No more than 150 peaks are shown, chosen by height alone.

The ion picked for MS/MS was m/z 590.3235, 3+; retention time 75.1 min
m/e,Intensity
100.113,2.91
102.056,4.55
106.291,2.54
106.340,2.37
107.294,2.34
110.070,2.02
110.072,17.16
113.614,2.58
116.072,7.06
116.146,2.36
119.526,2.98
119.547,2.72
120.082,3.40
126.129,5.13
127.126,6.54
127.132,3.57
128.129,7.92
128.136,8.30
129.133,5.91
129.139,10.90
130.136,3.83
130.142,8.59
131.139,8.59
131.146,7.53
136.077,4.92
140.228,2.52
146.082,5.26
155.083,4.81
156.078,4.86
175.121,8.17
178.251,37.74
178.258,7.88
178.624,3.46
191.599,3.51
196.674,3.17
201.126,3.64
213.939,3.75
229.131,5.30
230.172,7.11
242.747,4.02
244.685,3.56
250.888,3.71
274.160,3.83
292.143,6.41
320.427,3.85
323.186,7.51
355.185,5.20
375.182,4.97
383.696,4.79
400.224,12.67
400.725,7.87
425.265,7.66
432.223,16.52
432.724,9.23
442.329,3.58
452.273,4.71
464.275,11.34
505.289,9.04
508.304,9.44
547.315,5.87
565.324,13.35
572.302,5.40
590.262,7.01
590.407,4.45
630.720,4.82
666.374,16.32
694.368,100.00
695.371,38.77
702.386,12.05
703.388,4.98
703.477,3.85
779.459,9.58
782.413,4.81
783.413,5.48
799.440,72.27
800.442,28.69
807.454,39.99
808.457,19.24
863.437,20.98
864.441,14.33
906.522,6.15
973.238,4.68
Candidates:
1) (tmt)-SFTELVPGHM(ox)HLR - high
Calculated monoisotopic mass: 1767.9293 Da
Matched intensity: 77%
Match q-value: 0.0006
Source protein: Dihydroxy-acid dehydratase (ilvD, B8FU95)
Precursor neutral mass: 1767.949 Da
Cleavage: one end was not made by the enzyme
Residues the ladder does not order: S1-F2, H11-L12
Matched peaks:
Imm-E: 102.056
Imm-H: 110.072
Imm-F: 120.082
reporter: 126.129
reporter: 127.126
reporter: 127.132
reporter: 128.129
reporter: 128.136
reporter: 129.133
reporter: 129.139
reporter: 130.136
reporter: 130.142
reporter: 131.139
reporter: 131.146
internal-PG: 155.083
y1: 175.121
cleaved tag: 230.172
internal-PGH: 292.143
y5-CH4SO^2+: 323.186
y5^2+: 355.185
y6-NH3^2+: 375.182
y6^2+: 383.696
y7-CH4SO^2+: 400.224
y7-CH4SO^2+ isotope: 400.725
y3: 425.265
y7^2+: 432.223
y7^2+ isotope: 432.724
b2: 464.275
y4-CH4SO: 508.304
b3-H2O: 547.315
b3: 565.324
y4: 572.302
a4: 666.374
b4: 694.368
b4 isotope: 695.371
y6-CH4SO: 702.386
y6-CH4SO isotope: 703.388
a5: 779.459
y7-CH4SO: 799.440
y7-CH4SO isotope: 800.442
b5: 807.454
b5 isotope: 808.457
y7: 863.437
y7 isotope: 864.441
b6: 906.522

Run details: This one is from Desulfitobacterium hafniense DCB-2. Sample details: strain: DCB-2; material: cells; extract: OFF-Gel peptide fraction; fraction: 10. Protease for the digest: trypsin. Peptides were fragmented with HCD and the spectra were recorded on Orbitrap Fusion Lumos.